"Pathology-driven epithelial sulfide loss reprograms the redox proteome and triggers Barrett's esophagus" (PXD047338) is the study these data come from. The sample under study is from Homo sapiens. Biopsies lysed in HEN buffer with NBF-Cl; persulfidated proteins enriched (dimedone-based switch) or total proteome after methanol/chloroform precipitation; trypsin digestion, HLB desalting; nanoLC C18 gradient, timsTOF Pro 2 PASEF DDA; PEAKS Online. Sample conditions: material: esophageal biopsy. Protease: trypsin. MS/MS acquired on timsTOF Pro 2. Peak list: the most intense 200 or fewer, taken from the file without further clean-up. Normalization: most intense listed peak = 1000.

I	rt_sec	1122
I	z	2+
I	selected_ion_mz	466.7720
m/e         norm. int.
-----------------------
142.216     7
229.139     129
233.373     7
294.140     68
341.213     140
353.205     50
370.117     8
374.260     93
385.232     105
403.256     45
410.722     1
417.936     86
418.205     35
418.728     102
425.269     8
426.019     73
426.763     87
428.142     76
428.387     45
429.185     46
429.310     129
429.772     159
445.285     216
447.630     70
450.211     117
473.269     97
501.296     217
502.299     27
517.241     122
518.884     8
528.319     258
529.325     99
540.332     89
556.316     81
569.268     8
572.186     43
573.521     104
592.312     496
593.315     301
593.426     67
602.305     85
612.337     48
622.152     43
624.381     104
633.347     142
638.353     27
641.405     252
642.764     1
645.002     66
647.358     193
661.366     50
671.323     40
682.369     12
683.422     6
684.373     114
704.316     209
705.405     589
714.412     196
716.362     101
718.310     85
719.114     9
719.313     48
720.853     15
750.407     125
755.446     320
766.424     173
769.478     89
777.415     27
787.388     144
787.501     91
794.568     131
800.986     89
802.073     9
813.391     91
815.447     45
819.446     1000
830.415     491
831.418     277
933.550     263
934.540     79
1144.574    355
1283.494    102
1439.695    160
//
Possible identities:
  LNIM(ox)AAKR 95%
Molecular formula: C39H73N13O11S; Matched intensity: 36%; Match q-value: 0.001; Protein match: Catenin alpha-1 (CTNNA1, P35221); Protein positions: 187-194; Taxon: Homo sapiens; Observed mass: 931.529 Da; Order not fixed by the main ion series: A5-R8
Peak labels: 445.285 y4, 592.312 y5, 705.405 y6, 353.205 y6^2, 819.446 y7, 341.213 b3, 528.319 y5-CH4SO, 641.405 y6-CH4SO, 755.446 y7-CH4SO, 529.325 y5-CH4SO M+1, 593.315 y5 M+1